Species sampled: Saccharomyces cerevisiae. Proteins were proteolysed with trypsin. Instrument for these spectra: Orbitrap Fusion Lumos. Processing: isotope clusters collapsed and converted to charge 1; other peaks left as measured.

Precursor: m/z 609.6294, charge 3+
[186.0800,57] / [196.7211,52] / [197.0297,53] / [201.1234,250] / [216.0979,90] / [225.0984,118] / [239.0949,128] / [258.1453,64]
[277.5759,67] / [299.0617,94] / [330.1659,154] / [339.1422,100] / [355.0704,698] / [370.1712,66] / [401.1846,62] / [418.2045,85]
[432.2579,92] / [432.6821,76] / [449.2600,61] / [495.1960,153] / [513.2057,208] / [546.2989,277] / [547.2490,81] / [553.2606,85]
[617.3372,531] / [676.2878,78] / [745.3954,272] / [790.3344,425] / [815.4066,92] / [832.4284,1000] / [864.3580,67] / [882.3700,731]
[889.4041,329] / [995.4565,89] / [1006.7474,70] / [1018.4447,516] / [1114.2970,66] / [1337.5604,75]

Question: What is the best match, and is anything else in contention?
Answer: SHNSSPTNGLSQANGTVR
ID confidence: near certain, 99%
Could also be: none

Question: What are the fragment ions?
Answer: y4 = 432.2579, y5 = 546.2989, y6 = 617.3372, y7 = 745.3954, y8 = 832.4284, b2 = 225.0984, b3 = 339.1422, b5 = 513.2057, b9 = 882.3700, b10 = 995.4565, y8-NH3 = 815.4066, b5-H2O = 495.1960, b9-H2O = 864.3580, b9-H2O(2+) = 432.6821, internal-LS = 201.1234, internal-TN = 216.0979, internal-GLS = 258.1453, internal-PTNG = 370.1712

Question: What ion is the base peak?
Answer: The ion y8 gives the peak at m/z 832.4284; it corresponds to the last 8 residues (SQANGTVR), charge 1+.

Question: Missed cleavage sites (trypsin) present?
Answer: None.

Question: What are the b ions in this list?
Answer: b2, b3, b5, b9 and b10.

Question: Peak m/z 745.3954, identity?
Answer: The peak at m/z 745.3954 comes from y7, that is, the last 7 residues (QANGTVR), charge 1+.